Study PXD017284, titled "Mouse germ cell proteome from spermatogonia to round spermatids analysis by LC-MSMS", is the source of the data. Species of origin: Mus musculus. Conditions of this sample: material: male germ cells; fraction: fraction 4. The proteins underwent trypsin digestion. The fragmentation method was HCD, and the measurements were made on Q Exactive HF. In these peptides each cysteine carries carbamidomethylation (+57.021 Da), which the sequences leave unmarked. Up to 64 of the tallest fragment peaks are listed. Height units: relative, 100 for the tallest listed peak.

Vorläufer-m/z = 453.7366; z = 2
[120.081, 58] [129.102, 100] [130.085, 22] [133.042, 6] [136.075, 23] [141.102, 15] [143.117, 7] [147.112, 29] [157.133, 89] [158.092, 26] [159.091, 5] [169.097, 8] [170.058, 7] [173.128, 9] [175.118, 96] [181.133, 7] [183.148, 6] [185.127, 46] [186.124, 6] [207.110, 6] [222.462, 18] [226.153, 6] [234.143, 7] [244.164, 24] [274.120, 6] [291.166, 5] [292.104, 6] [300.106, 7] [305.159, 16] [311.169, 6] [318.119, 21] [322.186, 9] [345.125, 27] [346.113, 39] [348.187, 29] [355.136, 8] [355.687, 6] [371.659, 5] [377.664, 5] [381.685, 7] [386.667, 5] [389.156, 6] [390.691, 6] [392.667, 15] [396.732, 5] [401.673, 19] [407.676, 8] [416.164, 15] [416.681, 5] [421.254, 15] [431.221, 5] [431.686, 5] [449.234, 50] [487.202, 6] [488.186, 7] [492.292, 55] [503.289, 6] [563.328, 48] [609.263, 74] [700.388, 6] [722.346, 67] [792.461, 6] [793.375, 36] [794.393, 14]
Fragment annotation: {"129.10": "y1-H2O+", "130.09": "y1-NH3+", "133.04": "imm. C(cam)", "147.11": "y1+", "157.13": "a2+", "185.13": "b2+", "234.14": "y2+", "291.17": "y3+", "348.19": "y4+", "431.22": "y5-H2O+", "449.23": "y5+", "609.26": "y6+", "722.35": "y7+", "793.38": "y8+"}
Ranked matches:
1. LAICTGGSK [0.99]
Calculated mass: 905.4641 Da | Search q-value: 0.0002 | Protein match: WD repeat-containing protein WRAP73 (Wrap73, Q9JM98) | Precursor neutral mass: 905.459 Da | Order not shown by the fragments: none